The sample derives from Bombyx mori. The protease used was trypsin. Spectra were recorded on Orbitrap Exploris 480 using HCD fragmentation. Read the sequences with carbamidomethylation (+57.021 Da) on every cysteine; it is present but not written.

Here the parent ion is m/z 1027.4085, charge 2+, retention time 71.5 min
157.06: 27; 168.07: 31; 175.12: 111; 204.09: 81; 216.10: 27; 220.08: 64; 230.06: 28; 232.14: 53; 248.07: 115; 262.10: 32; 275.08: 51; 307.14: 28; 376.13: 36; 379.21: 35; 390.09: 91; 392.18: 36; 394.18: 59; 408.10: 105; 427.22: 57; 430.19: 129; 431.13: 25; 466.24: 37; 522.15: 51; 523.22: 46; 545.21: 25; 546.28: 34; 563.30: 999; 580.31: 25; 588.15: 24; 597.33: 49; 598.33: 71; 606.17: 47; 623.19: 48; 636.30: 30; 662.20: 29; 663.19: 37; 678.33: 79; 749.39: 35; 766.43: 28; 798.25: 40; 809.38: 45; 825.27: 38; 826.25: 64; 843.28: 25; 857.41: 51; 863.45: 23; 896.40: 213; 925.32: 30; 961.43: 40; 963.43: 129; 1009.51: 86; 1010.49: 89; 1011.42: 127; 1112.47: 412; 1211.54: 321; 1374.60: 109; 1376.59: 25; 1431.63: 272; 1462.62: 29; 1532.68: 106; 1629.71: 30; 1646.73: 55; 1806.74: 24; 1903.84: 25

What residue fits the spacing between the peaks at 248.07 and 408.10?
A difference of 160.03 is observed; it matches cysteine (C) with carbamidomethylation, residue mass 160.03.

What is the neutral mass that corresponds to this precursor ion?
2052.802 Da, obtained as 2 × (m/z − 1.00728).

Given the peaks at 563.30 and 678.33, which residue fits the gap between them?
Here the gap is 115.03, a match for aspartate (D) with its residue mass of 115.03.

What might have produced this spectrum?
CSCNTGYVTDSMDPSGFR, very strong, 99%

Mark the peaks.
y1 175.12; internal-NT 216.10; a2 220.08; b2-18 230.06; b2 248.07; internal-CN 275.08; internal-CNT 376.13; y3 379.21; b3-18 390.09; b3 408.10; b4 522.15; y5 563.30; b5-17 606.17; b5 623.19; b6-18 662.20; b6-17 663.19; y6 678.33; b7-18 825.27; b7-17 826.25; b7 843.28; y8 896.40; b8-17 925.32; y9 1011.42; y10 1112.47; y11 1211.54; y12 1374.60; y13 1431.63; y14 1532.68; y15 1646.73; y16 1806.74

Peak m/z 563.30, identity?
That's y5 at m/z 563.30, in other words the last 5 residues (PSGFR), charge 1+.

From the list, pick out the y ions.
y1, y3, y5, y6, y8, y9, y10, y11, y12, y13, y14, y15 and y16.

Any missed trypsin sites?
No missed cleavages.